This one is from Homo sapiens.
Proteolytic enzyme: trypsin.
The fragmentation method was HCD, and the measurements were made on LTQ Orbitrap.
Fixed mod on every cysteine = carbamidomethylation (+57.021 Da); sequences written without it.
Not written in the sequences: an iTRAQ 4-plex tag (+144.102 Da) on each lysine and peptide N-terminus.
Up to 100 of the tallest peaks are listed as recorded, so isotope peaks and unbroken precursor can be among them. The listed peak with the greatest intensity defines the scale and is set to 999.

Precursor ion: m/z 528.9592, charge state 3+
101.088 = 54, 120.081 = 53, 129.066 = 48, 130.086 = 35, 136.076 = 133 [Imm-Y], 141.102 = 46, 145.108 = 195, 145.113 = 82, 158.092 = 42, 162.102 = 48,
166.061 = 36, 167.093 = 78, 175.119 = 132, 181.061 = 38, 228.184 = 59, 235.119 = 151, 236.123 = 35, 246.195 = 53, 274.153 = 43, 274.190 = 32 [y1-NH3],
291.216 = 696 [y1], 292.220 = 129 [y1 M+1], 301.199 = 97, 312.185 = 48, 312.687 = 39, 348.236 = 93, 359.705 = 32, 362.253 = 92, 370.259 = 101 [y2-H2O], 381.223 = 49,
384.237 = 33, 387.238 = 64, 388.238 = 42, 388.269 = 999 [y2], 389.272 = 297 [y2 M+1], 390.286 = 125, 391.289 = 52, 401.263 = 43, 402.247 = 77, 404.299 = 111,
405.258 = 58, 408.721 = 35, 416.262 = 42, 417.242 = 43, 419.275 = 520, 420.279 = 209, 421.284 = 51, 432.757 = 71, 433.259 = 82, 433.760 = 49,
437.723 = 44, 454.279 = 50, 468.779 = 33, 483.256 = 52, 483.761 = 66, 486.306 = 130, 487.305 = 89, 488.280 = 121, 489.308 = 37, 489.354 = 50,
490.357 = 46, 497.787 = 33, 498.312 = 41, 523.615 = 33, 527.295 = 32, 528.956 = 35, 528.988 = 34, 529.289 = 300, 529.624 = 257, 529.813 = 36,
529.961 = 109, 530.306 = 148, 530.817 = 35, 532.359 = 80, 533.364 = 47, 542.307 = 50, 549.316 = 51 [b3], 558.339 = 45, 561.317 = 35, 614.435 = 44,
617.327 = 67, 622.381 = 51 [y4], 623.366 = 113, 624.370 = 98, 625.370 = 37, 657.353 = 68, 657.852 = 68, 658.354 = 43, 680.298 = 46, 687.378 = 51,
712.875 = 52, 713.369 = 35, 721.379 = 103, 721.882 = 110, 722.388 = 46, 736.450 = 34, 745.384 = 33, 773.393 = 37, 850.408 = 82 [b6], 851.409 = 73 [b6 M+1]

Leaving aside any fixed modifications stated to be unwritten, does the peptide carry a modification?
None.

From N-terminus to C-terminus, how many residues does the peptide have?
11 residues long.

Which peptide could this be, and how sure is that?
IYQGEDLPHPK
Probability: 99%
Could also be: nothing close

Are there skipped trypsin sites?
The peptide contains none.

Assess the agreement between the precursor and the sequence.
Referenced to the computed m/z of 528.9590, the error is +0.4 ppm.

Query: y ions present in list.
y1, y2 and y4.

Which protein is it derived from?
Atlastin-3 (ATL3, Q6DD88), residues 331 to 341.